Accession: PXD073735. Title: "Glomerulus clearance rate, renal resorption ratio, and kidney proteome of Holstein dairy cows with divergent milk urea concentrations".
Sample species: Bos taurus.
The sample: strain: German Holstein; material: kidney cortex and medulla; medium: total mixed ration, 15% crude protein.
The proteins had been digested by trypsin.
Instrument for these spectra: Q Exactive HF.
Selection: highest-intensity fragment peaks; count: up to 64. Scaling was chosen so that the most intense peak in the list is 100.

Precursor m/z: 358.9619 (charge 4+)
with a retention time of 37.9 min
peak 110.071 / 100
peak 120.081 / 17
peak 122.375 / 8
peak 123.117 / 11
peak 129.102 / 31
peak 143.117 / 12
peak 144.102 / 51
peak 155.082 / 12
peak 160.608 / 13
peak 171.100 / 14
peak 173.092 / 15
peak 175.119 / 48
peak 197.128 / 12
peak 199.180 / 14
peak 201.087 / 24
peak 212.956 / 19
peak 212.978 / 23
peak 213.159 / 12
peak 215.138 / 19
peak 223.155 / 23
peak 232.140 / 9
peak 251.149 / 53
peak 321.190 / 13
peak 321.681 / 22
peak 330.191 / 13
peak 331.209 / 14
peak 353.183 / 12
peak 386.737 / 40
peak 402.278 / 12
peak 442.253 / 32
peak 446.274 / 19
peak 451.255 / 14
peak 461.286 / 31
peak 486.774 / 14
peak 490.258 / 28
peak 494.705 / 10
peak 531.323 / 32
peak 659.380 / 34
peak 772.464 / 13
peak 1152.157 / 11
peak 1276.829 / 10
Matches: {"HLPLAELQEVKR": "99%"}
Mods: none
Monoisotopic mass: 1431.8198 Da
Cleavages seen: 8 of 11
Protein match: Beta-ureidopropionase 1 (UPB1, A0A3Q1MFR9)
Position in protein: 16-27
Organism: Bos taurus
Order not shown by the fragments: H1-L2, P3-L4, V10-K11
Fragment annotation: 110.07 -> imm. H, 251.15 -> b2, 175.12 -> y1, 386.74 -> y6++, 659.38 -> y5, 531.32 -> y4, 442.25 -> y7-H2O++, 461.29 -> b4, 201.09 -> AE internal, 223.16 -> a2, 321.68 -> y5-NH3++, 173.09 -> AE-CO internal, 486.77 -> y8++, 451.26 -> y7++, 330.19 -> y5++, 321.19 -> y5-H2O++, 772.46 -> y6, 402.28 -> y3